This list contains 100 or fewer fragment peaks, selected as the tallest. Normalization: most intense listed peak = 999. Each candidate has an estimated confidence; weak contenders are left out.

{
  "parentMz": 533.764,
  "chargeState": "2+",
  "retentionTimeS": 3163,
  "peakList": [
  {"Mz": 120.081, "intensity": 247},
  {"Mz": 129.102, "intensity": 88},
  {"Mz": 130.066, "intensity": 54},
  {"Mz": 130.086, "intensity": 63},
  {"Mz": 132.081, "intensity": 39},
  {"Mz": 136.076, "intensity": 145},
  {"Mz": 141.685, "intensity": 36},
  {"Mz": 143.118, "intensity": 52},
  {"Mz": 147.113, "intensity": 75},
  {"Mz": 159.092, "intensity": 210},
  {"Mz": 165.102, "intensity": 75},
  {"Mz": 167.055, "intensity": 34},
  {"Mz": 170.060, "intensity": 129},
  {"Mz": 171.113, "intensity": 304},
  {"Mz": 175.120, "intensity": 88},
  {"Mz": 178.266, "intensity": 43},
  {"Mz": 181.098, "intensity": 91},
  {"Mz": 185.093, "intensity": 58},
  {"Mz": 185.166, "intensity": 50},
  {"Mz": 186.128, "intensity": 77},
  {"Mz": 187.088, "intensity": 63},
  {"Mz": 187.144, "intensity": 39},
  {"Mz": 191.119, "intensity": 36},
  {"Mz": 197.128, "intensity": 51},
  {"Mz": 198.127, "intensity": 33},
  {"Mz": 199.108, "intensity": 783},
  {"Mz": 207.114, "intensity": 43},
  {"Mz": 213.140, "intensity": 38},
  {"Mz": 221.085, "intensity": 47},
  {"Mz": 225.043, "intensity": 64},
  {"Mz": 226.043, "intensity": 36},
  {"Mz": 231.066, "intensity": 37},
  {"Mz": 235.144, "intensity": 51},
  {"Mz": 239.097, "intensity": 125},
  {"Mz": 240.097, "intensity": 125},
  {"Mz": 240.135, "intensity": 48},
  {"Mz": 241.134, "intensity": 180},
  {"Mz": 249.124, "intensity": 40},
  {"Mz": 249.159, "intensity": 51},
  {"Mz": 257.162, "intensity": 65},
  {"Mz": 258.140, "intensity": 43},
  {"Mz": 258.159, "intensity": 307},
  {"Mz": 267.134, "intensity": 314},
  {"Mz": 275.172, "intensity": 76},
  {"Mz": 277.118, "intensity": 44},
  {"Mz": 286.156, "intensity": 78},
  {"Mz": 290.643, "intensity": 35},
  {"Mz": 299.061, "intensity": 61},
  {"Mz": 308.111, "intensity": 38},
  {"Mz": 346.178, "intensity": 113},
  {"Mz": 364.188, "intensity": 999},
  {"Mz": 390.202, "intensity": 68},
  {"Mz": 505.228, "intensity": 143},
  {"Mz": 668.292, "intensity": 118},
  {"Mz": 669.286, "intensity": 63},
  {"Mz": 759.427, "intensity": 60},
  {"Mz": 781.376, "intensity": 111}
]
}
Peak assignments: 129.102 -> y1-H2O, 130.086 -> y1-NH3, 136.076 -> immonium Y, 147.113 -> y1, 159.092 -> immonium W, 257.162 -> y2-H2O, 258.159 -> a2, 275.172 -> y2, 286.156 -> b2, 390.202 -> y3, 505.228 -> y4, 668.292 -> y5, 781.376 -> y6
Peptide call: WVIYN(deam)DQK
Certainty: 95%
Mods: deamidation on N5; Chemical formula: C50H71N11O15; Calculated monoisotopic mass: 1065.5131 Da; Share of listed intensity explained: 23%; Residues whose order the peaks leave open: W1-V2

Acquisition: The sample comes from Homo sapiens. Proteins were proteolysed with trypsin. Tandem mass spectra were obtained on Orbitrap Fusion Lumos by means of HCD fragmentation.